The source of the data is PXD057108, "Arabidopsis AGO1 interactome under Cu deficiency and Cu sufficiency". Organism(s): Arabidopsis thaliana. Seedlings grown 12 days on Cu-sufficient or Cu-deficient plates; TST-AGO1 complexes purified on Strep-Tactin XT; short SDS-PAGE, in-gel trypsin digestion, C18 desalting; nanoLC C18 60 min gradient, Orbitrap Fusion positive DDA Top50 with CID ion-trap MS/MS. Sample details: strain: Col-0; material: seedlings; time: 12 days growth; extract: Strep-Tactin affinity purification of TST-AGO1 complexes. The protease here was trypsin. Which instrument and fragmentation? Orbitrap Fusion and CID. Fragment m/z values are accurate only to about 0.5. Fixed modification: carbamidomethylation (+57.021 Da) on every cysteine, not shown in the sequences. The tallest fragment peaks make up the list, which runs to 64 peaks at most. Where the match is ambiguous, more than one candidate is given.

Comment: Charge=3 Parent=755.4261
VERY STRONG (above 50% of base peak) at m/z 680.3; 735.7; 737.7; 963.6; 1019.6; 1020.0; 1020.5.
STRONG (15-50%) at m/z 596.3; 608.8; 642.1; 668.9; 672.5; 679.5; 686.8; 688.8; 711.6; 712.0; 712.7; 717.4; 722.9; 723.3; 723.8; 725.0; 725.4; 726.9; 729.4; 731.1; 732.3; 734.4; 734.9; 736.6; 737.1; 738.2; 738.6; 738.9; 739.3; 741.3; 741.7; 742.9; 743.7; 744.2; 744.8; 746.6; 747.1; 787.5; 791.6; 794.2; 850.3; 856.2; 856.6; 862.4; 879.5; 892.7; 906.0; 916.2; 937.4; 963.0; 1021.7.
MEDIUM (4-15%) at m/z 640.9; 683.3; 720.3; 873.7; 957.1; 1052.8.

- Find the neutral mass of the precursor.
  A neutral mass of 2263.256 Da follows from (m/z − 1.00728) × 3.

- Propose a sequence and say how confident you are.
  LILDVEDFKNGKVDTAFIVK - very high, 99%

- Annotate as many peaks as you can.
  596.3 y11++ | 680.3 y18+++ | 683.3 b6 | 734.4 y13++ | 791.6 y14++ | 856.2 y15++ | 892.7 y8 | 963.0 y17++ | 1020.0 y18++ | 1020.5 y9 | 1021.7 y9 13C

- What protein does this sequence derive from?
  Biotin carboxylase, chloroplastic (CAC2, O04983), residues 496 to 515 (other genes whose proteins hold it: 4).